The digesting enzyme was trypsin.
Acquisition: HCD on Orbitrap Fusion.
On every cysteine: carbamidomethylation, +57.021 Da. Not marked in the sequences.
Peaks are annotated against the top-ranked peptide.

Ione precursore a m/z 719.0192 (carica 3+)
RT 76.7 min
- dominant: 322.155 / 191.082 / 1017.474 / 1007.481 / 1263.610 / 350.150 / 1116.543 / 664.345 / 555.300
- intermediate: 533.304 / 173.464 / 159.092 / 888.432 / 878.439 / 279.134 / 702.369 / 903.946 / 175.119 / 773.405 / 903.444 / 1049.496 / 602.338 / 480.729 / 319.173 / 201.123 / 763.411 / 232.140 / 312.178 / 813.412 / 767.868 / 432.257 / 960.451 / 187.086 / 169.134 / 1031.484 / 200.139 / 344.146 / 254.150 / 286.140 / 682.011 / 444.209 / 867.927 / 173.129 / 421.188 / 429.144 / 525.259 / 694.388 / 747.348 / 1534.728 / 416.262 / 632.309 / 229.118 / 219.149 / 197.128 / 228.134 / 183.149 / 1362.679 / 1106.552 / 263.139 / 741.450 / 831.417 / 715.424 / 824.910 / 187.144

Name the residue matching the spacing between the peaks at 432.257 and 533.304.
That is a gap of 101.047, so it matches threonine (T) (residue mass 101.048).

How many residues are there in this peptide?
Length: 19 residues.

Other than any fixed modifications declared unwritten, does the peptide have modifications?
Yes, namely oxidation on M8.

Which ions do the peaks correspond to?
175.119 = y1+ | 232.140 = y2+ | 319.173 = y3+ | 432.257 = y4+ | 533.304 = y5+ | 664.345 = y6+ | 763.411 = y7+ | 878.439 = y8+ | 1007.481 = y9+ | 1106.552 = y10+ | 286.140 = b5++ | 831.417 = b7+ | 1049.496 = b9+ | 813.412 = b7-H2O+ | 960.451 = b8-H2O+ | 480.729 = b8-H2O++ | 1031.484 = b9-H2O+ | 344.146 = internal-VED

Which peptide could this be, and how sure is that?
ETDKPFLM(ox)AVEDVMTISGR
Certainty: confident
Likely interfering peptide: YWASLGDVFVEDAFGSVHR, charge 3, m/z 719.01; its peaks: 312.178 = y2+ | 350.150 = b2+ | 421.188 = b3+ | 555.300 = y5+ | 702.369 = y6+ | 773.405 = y7+ | 888.432 = y8+ | 1017.474 = y9+ | 1116.543 = y10+ | 1263.610 = y11+ | 1362.679 = y12+ | 1534.728 = y14+